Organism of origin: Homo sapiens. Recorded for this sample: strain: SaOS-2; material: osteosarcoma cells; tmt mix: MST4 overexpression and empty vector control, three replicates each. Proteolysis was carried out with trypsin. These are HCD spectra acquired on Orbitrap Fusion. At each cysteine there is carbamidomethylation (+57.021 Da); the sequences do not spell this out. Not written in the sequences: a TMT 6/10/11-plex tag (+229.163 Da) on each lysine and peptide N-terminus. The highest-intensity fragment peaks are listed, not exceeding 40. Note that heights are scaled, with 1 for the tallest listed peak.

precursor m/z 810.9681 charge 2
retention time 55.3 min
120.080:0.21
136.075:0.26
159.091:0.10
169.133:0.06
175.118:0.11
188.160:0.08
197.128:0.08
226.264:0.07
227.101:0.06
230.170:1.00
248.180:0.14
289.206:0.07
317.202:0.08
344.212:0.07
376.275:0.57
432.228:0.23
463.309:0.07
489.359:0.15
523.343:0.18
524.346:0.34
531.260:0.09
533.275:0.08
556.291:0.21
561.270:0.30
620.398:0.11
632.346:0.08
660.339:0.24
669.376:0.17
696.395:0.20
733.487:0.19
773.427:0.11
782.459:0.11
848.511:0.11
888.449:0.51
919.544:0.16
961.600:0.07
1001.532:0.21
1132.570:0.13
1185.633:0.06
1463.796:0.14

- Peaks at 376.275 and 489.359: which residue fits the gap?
  The peaks are 113.084 apart, matching leucine or isoleucine (L/I) with residue mass 113.084.

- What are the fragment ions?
  y1+ at 376.275 | y2+ at 489.359 | y3+ at 620.398 | y4+ at 733.487 | y5+ at 848.511 | y6+ at 961.600 | b1+ at 317.202 | b2+ at 432.228 | b3+ at 561.270 | b4+ at 660.339 | b5+ at 773.427 | b6+ at 888.449 | b7+ at 1001.532 | b8+ at 1132.570 | a1+ at 289.206 | a3+ at 533.275 | a4+ at 632.346 | tag ion at 230.170

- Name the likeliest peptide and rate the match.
  SDEVIDLMIK
P(correct): 0.99

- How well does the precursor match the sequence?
  With a calculated m/z of 810.9678, the error comes to +0.4 ppm.

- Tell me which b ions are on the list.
  b1, b2, b3, b4, b5, b6, b7 and b8.

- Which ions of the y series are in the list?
  y1, y2, y3, y4, y5 and y6.

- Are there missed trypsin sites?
  Count: 0.